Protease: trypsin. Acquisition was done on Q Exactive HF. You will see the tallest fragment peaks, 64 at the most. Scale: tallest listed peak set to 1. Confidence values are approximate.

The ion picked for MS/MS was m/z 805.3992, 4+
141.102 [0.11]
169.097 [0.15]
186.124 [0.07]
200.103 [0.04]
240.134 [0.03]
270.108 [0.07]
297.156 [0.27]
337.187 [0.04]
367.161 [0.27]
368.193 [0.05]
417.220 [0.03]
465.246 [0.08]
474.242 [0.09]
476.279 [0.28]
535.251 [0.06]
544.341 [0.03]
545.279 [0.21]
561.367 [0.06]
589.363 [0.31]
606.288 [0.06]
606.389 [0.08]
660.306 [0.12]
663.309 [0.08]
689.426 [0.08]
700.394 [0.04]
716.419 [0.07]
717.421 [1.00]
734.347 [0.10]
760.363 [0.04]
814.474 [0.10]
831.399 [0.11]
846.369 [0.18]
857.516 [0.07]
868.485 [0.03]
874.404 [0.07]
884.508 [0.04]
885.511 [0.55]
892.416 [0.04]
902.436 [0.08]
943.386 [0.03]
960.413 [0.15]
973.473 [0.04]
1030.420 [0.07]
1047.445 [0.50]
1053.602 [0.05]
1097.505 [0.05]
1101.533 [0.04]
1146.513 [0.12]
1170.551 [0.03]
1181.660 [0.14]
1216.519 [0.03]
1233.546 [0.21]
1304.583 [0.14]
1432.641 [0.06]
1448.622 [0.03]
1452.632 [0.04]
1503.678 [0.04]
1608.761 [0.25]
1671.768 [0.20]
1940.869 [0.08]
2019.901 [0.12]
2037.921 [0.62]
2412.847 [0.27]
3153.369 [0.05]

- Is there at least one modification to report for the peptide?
  Yes: a TMTpro tag on the N-terminus.

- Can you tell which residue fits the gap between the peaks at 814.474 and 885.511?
  gap=71.037; residue=alanine (A); residue mass=71.037

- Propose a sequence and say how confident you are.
  (+304.21)-GNLQPAPAQPPGDPAAQASVSNGEDAGGGAGR (confidence 99%)

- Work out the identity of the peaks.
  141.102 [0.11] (PA-CO internal)
169.097 [0.15] (PA internal)
186.124 [0.07] (none)
200.103 [0.04] (AQ internal)
240.134 [0.03] (APA internal)
270.108 [0.07] (PGD internal)
297.156 [0.27] (QPA internal)
337.187 [0.04] (PAPA internal)
367.161 [0.27] (PPGD internal)
368.193 [0.05] (APAQ internal)
417.220 [0.03] (y5+)
465.246 [0.08] (PAPAQ internal)
474.242 [0.09] (y6+)
476.279 [0.28] (b2+)
535.251 [0.06] (PPGDPA internal)
544.341 [0.03] (none)
545.279 [0.21] (y7+)
561.367 [0.06] (a3+)
589.363 [0.31] (b3+)
606.288 [0.06] (none)
606.389 [0.08] (none)
660.306 [0.12] (y8+)
663.309 [0.08] (none)
689.426 [0.08] (a4+)
700.394 [0.04] (b4-NH3+)
716.419 [0.07] (none)
717.421 [1.00] (b4+)
734.347 [0.10] (none)
760.363 [0.04] (none)
814.474 [0.10] (b5+)
831.399 [0.11] (none)
846.369 [0.18] (y10+)
857.516 [0.07] (a6+)
868.485 [0.03] (b6-NH3+)
874.404 [0.07] (none)
884.508 [0.04] (none)
885.511 [0.55] (b6+)
892.416 [0.04] (none)
902.436 [0.08] (none)
943.386 [0.03] (y11-NH3+)
960.413 [0.15] (y11+)
973.473 [0.04] (none)
1030.420 [0.07] (y12-NH3+)
1047.445 [0.50] (y12+)
1053.602 [0.05] (b8+)
1097.505 [0.05] (none)
1101.533 [0.04] (none)
1146.513 [0.12] (y13+)
1170.551 [0.03] (none)
1181.660 [0.14] (b9+)
1216.519 [0.03] (y14-NH3+)
1233.546 [0.21] (y14+)
1304.583 [0.14] (y15+)
1432.641 [0.06] (y16+)
1448.622 [0.03] (none)
1452.632 [0.04] (none)
1503.678 [0.04] (y17+)
1608.761 [0.25] (none)
1671.768 [0.20] (y19+)
1940.869 [0.08] (y22+)
2019.901 [0.12] (y23-H2O+)
2037.921 [0.62] (y23+)
2412.847 [0.27] (none)
3153.369 [0.05] (none)

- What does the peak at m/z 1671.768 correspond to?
  The peak at m/z 1671.768 is assigned to y19+, which represents the last 19 residues (PAAQASVSNGEDAGGGAGR), charge 1+.

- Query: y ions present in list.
  y5, y6, y7, y8, y10, y11, y12, y13, y14, y15, y16, y17, y19, y22 and y23.

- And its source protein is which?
  Ubiquitin domain-containing protein UBFD1 (Ubfd1, A6I8V8), residues 111 to 142.